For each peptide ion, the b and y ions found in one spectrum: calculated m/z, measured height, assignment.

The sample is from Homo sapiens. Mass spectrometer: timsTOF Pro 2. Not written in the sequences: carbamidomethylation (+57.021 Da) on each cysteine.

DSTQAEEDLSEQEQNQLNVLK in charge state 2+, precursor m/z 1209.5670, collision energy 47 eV
Mz 260.1969 Int 54.5 y2
Mz 304.1139 Int 17.4 b3
Mz 359.2653 Int 28.1 y3
Mz 432.1725 Int 16.5 b4
Mz 473.3082 Int 100.0 y4
Mz 503.2096 Int 33.1 b5
Mz 586.3923 Int 48.8 y5
Mz 632.2522 Int 45.5 b6
Mz 714.4509 Int 37.2 y6
Mz 761.2948 Int 35.5 b7
Mz 828.4938 Int 38.8 y7
Mz 876.3218 Int 41.3 b8
Mz 956.5524 Int 21.5 y8
Mz 989.4058 Int 46.3 b9
Mz 1076.4379 Int 38.0 b10
Mz 1085.5950 Int 8.3 y9
Mz 1205.4805 Int 8.3 b11
Mz 1213.6536 Int 9.9 y10
Mz 1342.6962 Int 18.2 y11
Mz 1429.7281 Int 8.3 y12
Mz 1462.5815 Int 33.9 b13
Mz 1542.8123 Int 19.8 y13

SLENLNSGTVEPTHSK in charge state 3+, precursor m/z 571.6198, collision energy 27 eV
Mz 201.1234 Int 60.0 b2
Mz 285.1557 Int 56.9 y5++
Mz 330.1660 Int 23.8 b3
Mz 371.2037 Int 7.7 y3
Mz 399.2112 Int 16.1 y7++
Mz 444.2089 Int 17.7 b4
Mz 449.7351 Int 50.8 y8++
Mz 472.2514 Int 40.8 y4
Mz 478.2458 Int 36.9 y9++
Mz 521.7618 Int 43.8 y10++
Mz 557.2930 Int 28.5 b5
Mz 569.3042 Int 93.1 y5
Mz 578.7833 Int 73.8 y11++
Mz 635.3253 Int 32.3 y12++
Mz 671.3359 Int 43.1 b6
Mz 692.3468 Int 46.9 y13++
Mz 698.3468 Int 75.4 y6
Mz 740.3574 Int 17.7 b14++
Mz 756.8681 Int 100.0 y14++
Mz 758.3679 Int 45.4 b7
Mz 797.4152 Int 62.3 y7
Mz 815.3893 Int 16.9 b8
Mz 898.4629 Int 17.7 y8
Mz 916.4371 Int 33.1 b9
Mz 955.4843 Int 18.5 y9
Mz 1015.5055 Int 30.0 b10
Mz 1042.5164 Int 40.0 y10
Mz 1156.5593 Int 33.8 y11

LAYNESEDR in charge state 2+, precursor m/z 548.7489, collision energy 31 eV
Mz 290.1459 Int 11.6 y2
Mz 348.1918 Int 28.9 b3
Mz 419.1885 Int 4.4 y3
Mz 462.2347 Int 26.2 b4
Mz 506.2205 Int 53.3 y4
Mz 635.2631 Int 49.3 y5
Mz 749.3060 Int 100.0 y6
Mz 912.3694 Int 40.5 y7
Mz 922.3788 Int 4.9 b8
Mz 983.4065 Int 20.9 y8

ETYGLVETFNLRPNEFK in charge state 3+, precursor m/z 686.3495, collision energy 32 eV
Mz 231.0975 Int 6.5 b2
Mz 294.1812 Int 12.2 y2
Mz 451.1823 Int 13.0 b4
Mz 452.2560 Int 12.5 y7++
Mz 537.2667 Int 17.0 y4
Mz 564.2664 Int 8.8 b5
Mz 582.8116 Int 11.9 y9++
Mz 633.3355 Int 19.8 y10++
Mz 634.3195 Int 11.3 y5
Mz 663.3348 Int 15.6 b6
Mz 697.8568 Int 100.0 y11++
Mz 747.3910 Int 36.8 y12++
Mz 790.4206 Int 7.4 y6
Mz 792.3774 Int 7.4 b7
Mz 803.9330 Int 5.7 y13++
Mz 832.4437 Int 25.2 y14++
Mz 903.5047 Int 8.5 y7
Mz 913.9754 Int 32.3 y15++
Mz 1017.5476 Int 3.4 y8
Mz 1164.6160 Int 2.8 y9
Mz 1265.6637 Int 13.6 y10

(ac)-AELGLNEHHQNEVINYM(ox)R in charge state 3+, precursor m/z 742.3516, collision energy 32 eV
Mz 243.0975 Int 31.0 b2
Mz 322.1544 Int 29.8 y2
Mz 356.1816 Int 75.0 b3
Mz 413.2031 Int 100.0 b4
Mz 485.2177 Int 48.8 y3
Mz 522.2489 Int 54.8 b9++
Mz 526.2872 Int 50.0 b5
Mz 586.2782 Int 64.3 b10++
Mz 599.2606 Int 31.0 y4
Mz 660.3117 Int 16.7 y10++
Mz 707.8209 Int 56.0 b12++
Mz 712.3447 Int 40.5 y5
Mz 728.8411 Int 48.8 y11++
Mz 757.3552 Int 70.2 b13++
Mz 769.3727 Int 35.7 b7
Mz 793.3624 Int 44.0 y12++
Mz 811.4131 Int 44.0 y6
Mz 850.3839 Int 29.8 y13++
Mz 870.9186 Int 29.8 b15++
Mz 906.4316 Int 32.2 b8
Mz 906.9260 Int 70.2 y14++
Mz 935.4366 Int 69.0 y15++
Mz 940.4557 Int 23.8 y7
Mz 991.9787 Int 69.0 y16++
Mz 1043.4905 Int 28.6 b9
Mz 1056.5000 Int 13.1 y17++

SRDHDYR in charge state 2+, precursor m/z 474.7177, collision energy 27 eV
Mz 338.1823 Int 100.0 y2
Mz 453.2092 Int 54.9 y3
Mz 611.2532 Int 52.9 b5
Mz 705.2951 Int 52.9 y5
Mz 774.3165 Int 62.7 b6

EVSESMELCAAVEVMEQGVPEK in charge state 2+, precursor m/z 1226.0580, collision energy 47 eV
Mz 373.2082 Int 100.0 y3
Mz 529.2980 Int 56.5 y5
Mz 657.3566 Int 82.6 y6
Mz 663.2654 Int 47.8 b6
Mz 792.3080 Int 78.3 b7
Mz 905.3921 Int 82.6 b8
Mz 1136.4598 Int 52.2 b10
Mz 1145.5507 Int 47.8 y10

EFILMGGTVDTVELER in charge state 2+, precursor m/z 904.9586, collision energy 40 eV
Mz 277.1183 Int 78.0 b2
Mz 390.2024 Int 86.4 b3
Mz 503.2864 Int 67.8 b4
Mz 546.2882 Int 100.0 y4
Mz 634.3269 Int 81.3 b5
Mz 645.3566 Int 16.9 y5
Mz 746.4043 Int 40.7 y6
Mz 748.3698 Int 42.4 b7
Mz 861.4312 Int 39.0 y7
Mz 960.4996 Int 22.0 y8
Mz 1061.5474 Int 40.7 y9
Mz 1118.5688 Int 50.8 y10
Mz 1164.5605 Int 39.0 b11
Mz 1175.5902 Int 37.3 y11

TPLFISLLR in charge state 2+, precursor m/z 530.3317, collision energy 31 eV
Mz 199.1077 Int 62.4 b2
Mz 312.1918 Int 35.7 b3
Mz 401.2871 Int 28.0 y3
Mz 459.2602 Int 36.9 b4
Mz 488.3191 Int 95.6 y4
Mz 572.3442 Int 17.2 b5
Mz 601.4032 Int 43.9 y5
Mz 748.4716 Int 100.0 y6
Mz 861.5557 Int 39.5 y7
Mz 958.6084 Int 7.6 y8